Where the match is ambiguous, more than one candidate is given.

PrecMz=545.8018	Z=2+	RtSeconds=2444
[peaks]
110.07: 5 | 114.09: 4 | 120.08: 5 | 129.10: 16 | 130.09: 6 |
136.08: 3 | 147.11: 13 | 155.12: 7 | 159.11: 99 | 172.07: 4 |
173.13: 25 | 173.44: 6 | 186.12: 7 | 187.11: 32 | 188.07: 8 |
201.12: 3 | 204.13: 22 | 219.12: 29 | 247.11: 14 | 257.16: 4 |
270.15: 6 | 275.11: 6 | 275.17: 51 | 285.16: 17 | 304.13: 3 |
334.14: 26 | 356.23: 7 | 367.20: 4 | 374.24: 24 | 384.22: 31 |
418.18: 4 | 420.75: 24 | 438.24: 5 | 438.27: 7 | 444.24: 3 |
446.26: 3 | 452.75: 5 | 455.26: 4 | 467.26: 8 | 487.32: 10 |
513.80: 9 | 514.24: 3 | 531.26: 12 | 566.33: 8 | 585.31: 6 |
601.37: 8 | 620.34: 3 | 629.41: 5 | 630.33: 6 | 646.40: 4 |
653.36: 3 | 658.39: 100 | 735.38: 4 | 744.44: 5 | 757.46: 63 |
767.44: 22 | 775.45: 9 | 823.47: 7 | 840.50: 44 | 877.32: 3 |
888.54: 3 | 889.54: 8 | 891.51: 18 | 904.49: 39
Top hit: SVM[Oxidation]VGNLVAGK
Probability: 99%
Explained intensity: 77%
Bond coverage: 9 of 10
Protein match: Disco-interacting protein 2 homolog B (DIP2B, Q9P265)
Protein positions: 956-966
Precursor neutral mass: 1089.589 Da
Residues the ladder does not order: S1-V2
Fragment assignments:
147.11  y1 +K
204.13  y2 +G
275.17  y3 +A
374.24  y4 +V
487.32  y5 +L
601.37  y6 +N
658.39  y7 +G
757.46  y8 +V
904.49  y9 +M[Oxidation]
452.75  y9(2+)
187.11  b2 +SV
334.14  b3 +M[Oxidation]
129.10  y1-H2O
130.09  y1-NH3
186.12  y2-H2O
257.16  y3-H2O
356.23  y4-H2O
840.50  y9-CH4SO
420.75  y9-CH4SO(2+)
444.24  y9-NH3(2+)
270.15  b3-CH4SO
653.36  b7-CH4SO
823.47  b9-CH4SO
159.11  a2
513.80  precursor-CH4SO(2+)
172.07  internal GN
219.12  internal VM[Oxidation]-CO
247.11  internal VM[Oxidation]
285.16  internal GNL
304.13  internal M[Oxidation]VG
384.22  internal VGNL
418.18  internal M[Oxidation]VGN

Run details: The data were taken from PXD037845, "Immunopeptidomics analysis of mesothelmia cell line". Sample species: Homo sapiens. These are peptides measured without any protease digest. The experiment used Orbitrap Fusion as its mass spectrometer.